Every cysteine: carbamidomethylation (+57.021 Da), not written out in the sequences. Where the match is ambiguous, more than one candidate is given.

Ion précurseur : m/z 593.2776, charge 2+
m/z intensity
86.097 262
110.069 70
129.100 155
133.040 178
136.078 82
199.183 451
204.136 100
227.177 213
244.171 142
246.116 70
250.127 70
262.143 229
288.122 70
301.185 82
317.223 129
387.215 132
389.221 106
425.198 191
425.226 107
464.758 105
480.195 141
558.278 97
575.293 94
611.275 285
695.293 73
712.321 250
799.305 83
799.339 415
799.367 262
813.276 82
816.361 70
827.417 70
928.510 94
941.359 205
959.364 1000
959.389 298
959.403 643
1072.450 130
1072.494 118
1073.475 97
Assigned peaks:
  262.143 y2
  425.198 y3
  611.275 y5
  712.321 y6
  799.339 y7
  959.389 y8
  480.195 y8 2+
  1072.450 y9
  227.177 b2
  387.215 b3
  575.293 b5
  695.293 y6-NH3
  941.359 y8-H2O
  199.183 a2
  288.122 internal-TGE
  86.097 Imm-L/I
  136.078 Imm-Y
ID: LLCSTGEYDK (high)
Molecular formula: C50H80N12O19S
Precursor mass error: +1.9 ppm
Intensity explained: 47%
Backbone bonds with an ion: 7 of 9
From protein: Superkiller complex protein 3 (SKIC3, Q6PGP7)
Position in protein: 1029-1038
Organism: Homo sapiens

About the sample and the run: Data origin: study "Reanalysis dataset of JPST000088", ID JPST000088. Species of origin: Homo sapiens. Raw data were re-searched with three search engines and a combined score under target-decoy FDR control. Runs are repeated analyses of the same fibroblast line, with no experimental groups. Proteins were subjected to digestion with trypsin. Tandem mass spectra were obtained on TripleTOF 5600.